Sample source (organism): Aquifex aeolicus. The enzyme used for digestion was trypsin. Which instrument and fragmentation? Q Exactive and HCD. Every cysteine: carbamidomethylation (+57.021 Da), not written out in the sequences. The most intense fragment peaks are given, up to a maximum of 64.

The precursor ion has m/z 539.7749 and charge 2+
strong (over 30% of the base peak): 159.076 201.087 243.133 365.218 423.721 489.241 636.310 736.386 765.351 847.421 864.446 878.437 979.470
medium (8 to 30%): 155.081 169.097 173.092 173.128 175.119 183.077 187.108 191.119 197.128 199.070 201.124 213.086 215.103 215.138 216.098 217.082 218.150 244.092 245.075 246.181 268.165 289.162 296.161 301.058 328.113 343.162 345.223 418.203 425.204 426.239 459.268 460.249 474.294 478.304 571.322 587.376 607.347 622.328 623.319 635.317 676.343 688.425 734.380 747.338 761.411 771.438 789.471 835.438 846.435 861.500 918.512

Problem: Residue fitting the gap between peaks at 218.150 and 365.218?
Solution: The distance between the peaks is 147.068, which fits the residue mass of phenylalanine (F), 147.068.

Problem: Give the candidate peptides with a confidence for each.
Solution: VDQEEIFAK
Estimated confidence: 0.99

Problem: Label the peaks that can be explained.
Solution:
y8	979.470
y6	736.386
y3	365.218
y7	864.446
y7-H2O++	423.721
y7-NH3	847.421
y5	607.347
b2	215.103
a2	187.108
y2-NH3	201.124
y2	218.150
y4	478.304
b3	343.162
y7-H2O	846.435

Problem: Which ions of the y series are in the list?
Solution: y2, y3, y4, y5, y6, y7 and y8.

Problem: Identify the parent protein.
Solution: 5-methylthioadenosine/S-adenosylhomocysteine deaminase (mtaD, O66851), residues 407 to 415.